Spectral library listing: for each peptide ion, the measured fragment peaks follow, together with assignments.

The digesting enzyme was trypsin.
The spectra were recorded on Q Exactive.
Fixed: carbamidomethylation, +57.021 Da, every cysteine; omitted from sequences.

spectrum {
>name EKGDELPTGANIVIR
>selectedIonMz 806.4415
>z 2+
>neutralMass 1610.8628
mass       Abund      ion
================================
171.113    5
175.119    15         y1+
187.144    4
201.124    7
210.026    9
215.139    4          int EL-CO
226.119    4
229.118    6
231.098    6
233.093    5
240.135    18         b2-H2O+
243.134    5          int EL
250.119    22
258.146    7          b2+
260.197    6
262.140    4
278.114    12
286.141    4
300.157    8
302.097    6          int GDE
371.230    5
376.153    4
391.197    7
399.224    4
407.267    6
412.181    8          b4-H2O+
415.184    4          int GDEL
430.194    5          b4+
433.208    4
506.334    4
523.214    5
541.227    4          b5-H2O+
546.298    6
583.273    5
585.321    4
626.310    5
636.296    5
644.322    4          a6+
654.310    6          b6-H2O+
672.325    7          b6+
682.341    5
704.337    5
721.347    5
741.915    4          y14++
742.459    6          y7+
797.423    5
820.406    4
843.416    4
914.468    5
940.560    100        y9+
967.482    6
1019.524   5
1038.525   5
1039.515   7
1053.645   14         y10+
1090.547   4
1132.607   4
1147.658   11
1182.684   7          y11+
1196.599   4
1219.600   5
1246.587   4
1297.704   4          y12+
1354.733   16         y13+
}
Match probability: 0.99

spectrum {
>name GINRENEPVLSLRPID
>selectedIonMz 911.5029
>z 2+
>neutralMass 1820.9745
mass       Abund      ion
================================
159.092    46
171.113    22         b2+
175.119    79
183.150    40
185.165    62
197.129    23
201.124    34
211.145    34
213.160    41
215.139    22
240.134    19
246.125    27
248.070    31
260.197    29
274.120    32
289.096    26
301.118    22
344.183    63         y3+
372.133    31
376.194    28
390.140    24
441.260    25         b4+
485.216    23
500.285    19         y4+
595.321    52
596.274    65
700.401    21         y6+
739.909    89         b13++
740.413    97         b13++ 13C
769.297    28
785.389    23
796.349    19
813.372    78
830.980    86
831.483    100
844.977    68         b15++
845.481    87         b15++ 13C
853.982    48
854.487    66
894.486    31
902.499    44         parent-H2O++
903.006    65         parent-H2O++ 13C
981.555    32
1009.620   90
1011.610   20
1014.399   29
1054.479   24
1058.439   19
1122.605   31         b10+
1172.463   38
1228.469   37
1252.693   24         y11+
1278.582   33
1279.605   20
1319.523   28
1322.711   19         b12+
1335.516   35
1336.520   40
1350.669   20
1381.730   32         y12+
1461.782   43         b13-NH3+
1462.793   57         b13-NH3+ 13C
1608.650   21
1609.638   42
}
Match probability: 0.99

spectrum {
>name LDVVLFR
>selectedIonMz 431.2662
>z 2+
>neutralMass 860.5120
mass       Abund      ion
================================
156.102    2
157.134    8
158.093    9          y1-NH3+
159.092    12
166.062    3
170.060    3
171.149    13         int VV-CO
175.119    45         y1+
183.113    31
183.149    14
185.165    5          int VL-CO
187.088    7
187.108    8          int DV-CO
190.098    6
199.144    11         int VV
199.180    7
201.108    2
201.124    43         a2+
208.953    6
210.951    2
211.145    9
213.160    5          int VL
215.102    8          int DV
227.175    6
229.118    53         b2+
233.165    9          int LF-CO
235.121    15
246.182    18
249.160    13
260.197    5
261.160    7          int LF
272.175    15
277.155    5
282.181    7
305.161    27         y2-NH3+
314.172    11         int DVV
316.129    12
322.188    20         y2+
324.147    2
324.227    3
328.187    13         b3+
349.164    2
357.214    6
373.165    2
375.225    5
381.249    4
390.235    4
400.230    3
418.245    14         y3-NH3+
421.195    2
435.272    74         y3+
472.325    7
502.210    4
520.267    2
532.787    4
534.341    89         y4+
545.343    4
561.305    16
585.408    15
633.410    100        y5+
682.404    2
730.435    2
747.390    7
748.437    86         y6+
}
Match probability: 0.99